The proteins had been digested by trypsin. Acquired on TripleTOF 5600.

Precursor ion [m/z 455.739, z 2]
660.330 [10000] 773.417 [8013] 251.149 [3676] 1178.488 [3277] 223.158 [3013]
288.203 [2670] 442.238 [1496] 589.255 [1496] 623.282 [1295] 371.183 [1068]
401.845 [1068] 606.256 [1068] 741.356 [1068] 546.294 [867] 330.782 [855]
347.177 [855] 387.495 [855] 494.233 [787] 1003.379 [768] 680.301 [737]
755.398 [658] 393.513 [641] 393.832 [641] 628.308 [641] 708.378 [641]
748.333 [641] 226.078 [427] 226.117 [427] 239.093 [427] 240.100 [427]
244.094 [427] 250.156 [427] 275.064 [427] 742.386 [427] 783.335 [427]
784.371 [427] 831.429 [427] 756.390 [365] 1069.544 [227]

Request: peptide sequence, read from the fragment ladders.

Since the precursor at m/z 455.739 has charge 2+, its neutral mass is 909.463 Da.

From a start of water plus a proton (19.018), the y ions read from the C-terminal end:
y2 288.203: +269.185 = a gap, perhaps L/I + R
y4 546.294: +258.091 = tentatively E + E
y5 660.330: +114.036 = N
y6 773.417: +113.087 = L/I
Step from the last y ion to MH+: 137.05 = H

The b series goes from the N-terminus, and its starting value is a proton (1.007):
b2 251.149: +250.142 = a gap, perhaps H + L/I
b4 494.233: +243.084 = a gap, perhaps D + Q, or E + N, or G + W
b5 623.282: +129.049 = E
Last b ion to MH+ minus water: 269.18 = a gap, perhaps L/I + R

The complement of y 546.294 lies 129.05 from b 494.233: E

Reading, N- to C-terminus: HLNEE[269.185 Da] (unresolved stretches are given as masses). Each L may be isoleucine.

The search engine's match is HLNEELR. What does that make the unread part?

Gap 269.185 -> LR (269.185)
Calculated mass 909.467 Da; observed 909.463 Da.

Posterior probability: 0.99
Marked peaks:
m/z 223.158: a2
m/z 244.094: internal-NE
m/z 251.149: b2
m/z 288.203: y2
m/z 347.177: b3-H2O
m/z 494.233: b4
m/z 546.294: y4
m/z 606.256: b5-NH3
m/z 623.282: b5
m/z 660.330: y5
m/z 755.398: y6-H2O
m/z 756.390: y6-NH3
m/z 773.417: y6